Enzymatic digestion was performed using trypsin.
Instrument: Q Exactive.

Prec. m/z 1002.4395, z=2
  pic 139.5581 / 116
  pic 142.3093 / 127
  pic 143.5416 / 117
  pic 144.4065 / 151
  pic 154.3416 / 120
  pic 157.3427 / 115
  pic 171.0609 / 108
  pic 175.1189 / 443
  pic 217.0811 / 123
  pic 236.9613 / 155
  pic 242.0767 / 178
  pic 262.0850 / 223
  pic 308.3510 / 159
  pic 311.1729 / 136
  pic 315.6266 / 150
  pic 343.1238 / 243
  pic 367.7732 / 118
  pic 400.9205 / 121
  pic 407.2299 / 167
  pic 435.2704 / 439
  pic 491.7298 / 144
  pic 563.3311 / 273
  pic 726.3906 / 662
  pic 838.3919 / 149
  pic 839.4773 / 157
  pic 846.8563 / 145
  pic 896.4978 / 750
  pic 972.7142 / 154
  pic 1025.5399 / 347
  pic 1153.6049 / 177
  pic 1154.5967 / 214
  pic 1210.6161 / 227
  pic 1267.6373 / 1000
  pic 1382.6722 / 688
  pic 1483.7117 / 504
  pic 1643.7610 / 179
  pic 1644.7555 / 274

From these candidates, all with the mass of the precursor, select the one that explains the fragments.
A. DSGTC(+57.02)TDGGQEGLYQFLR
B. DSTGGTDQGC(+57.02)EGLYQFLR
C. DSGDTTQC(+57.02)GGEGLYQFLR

A fits best. The counts of b and y ions that match are 13 for A, 8 for B and 7 for C.

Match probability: 0.99
Interpreted peaks: 175.1189 y1, 217.0811 internal TD, 242.0767 b3-H2O, 262.0850 internal TC(+57.02), 343.1238 b4-H2O, 435.2704 y3, 563.3311 y4, 726.3906 y5, 839.4773 y6, 896.4978 y7, 1025.5399 y8, 1153.6049 y9, 1210.6161 y10, 1267.6373 y11, 1382.6722 y12, 1483.7117 y13, 1643.7610 y14, 1644.7555 y14 M+1